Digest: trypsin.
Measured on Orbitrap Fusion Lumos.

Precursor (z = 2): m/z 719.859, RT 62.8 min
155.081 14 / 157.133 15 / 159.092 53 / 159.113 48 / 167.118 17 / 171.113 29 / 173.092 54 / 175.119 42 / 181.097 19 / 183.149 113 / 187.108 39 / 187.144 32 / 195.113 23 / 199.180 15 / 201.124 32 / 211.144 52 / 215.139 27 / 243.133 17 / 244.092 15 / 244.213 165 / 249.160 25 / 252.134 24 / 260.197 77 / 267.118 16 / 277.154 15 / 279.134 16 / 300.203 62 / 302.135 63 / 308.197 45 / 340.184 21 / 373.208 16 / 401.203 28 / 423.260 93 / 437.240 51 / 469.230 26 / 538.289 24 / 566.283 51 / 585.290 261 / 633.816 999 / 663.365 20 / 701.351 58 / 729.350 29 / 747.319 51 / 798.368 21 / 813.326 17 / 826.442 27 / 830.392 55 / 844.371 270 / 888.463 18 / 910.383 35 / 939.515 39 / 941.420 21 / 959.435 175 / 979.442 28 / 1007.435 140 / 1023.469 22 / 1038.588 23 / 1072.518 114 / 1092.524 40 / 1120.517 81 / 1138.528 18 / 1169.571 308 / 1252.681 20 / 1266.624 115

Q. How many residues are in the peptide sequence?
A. Peptide length = 12 residues.

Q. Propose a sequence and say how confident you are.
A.
  ATPPIEEYDYLK (confidence 0.99)

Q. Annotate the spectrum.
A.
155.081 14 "b(2)-H2O" / 157.133 15 "?" / 159.092 53 "?" / 159.113 48 "?" / 167.118 17 "int(PP-CO)" / 171.113 29 "?" / 173.092 54 "b(2)" / 175.119 42 "?" / 181.097 19 "?" / 183.149 113 "int(PI-CO)" / 187.108 39 "?" / 187.144 32 "?" / 195.113 23 "int(PP)" / 199.180 15 "?" / 201.124 32 "?" / 211.144 52 "int(PI)" / 215.139 27 "int(IE-CO)" / 243.133 17 "int(IE)" / 244.092 15 "?" / 244.213 165 "?" / 249.160 25 "int(YL-CO)" / 252.134 24 "b(3)-H2O" / 260.197 77 "y(2)" / 267.118 16 "?" / 277.154 15 "int(YL)" / 279.134 16 "?" / 300.203 62 "?" / 302.135 63 "?" / 308.197 45 "int(PPI)" / 340.184 21 "int(PIE)" / 373.208 16 "?" / 401.203 28 "?" / 423.260 93 "y(3)" / 437.240 51 "int(PPIE)" / 469.230 26 "int(PIEE)" / 538.289 24 "y(4)" / 566.283 51 "int(PPIEE)" / 585.290 261 "y(9)++" / 633.816 999 "y(10)++" / 663.365 20 "?" / 701.351 58 "y(5)" / 729.350 29 "int(PPIEEY)" / 747.319 51 "int(PIEEYD)" / 798.368 21 "?" / 813.326 17 "?" / 826.442 27 "?" / 830.392 55 "y(6)" / 844.371 270 "?" / 888.463 18 "?" / 910.383 35 "?" / 939.515 39 "?" / 941.420 21 "y(7)-H2O" / 959.435 175 "y(7)" / 979.442 28 "?" / 1007.435 140 "?" / 1023.469 22 "?" / 1038.588 23 "?" / 1072.518 114 "y(8)" / 1092.524 40 "?" / 1120.517 81 "?" / 1138.528 18 "?" / 1169.571 308 "y(9)" / 1252.681 20 "?" / 1266.624 115 "y(10)"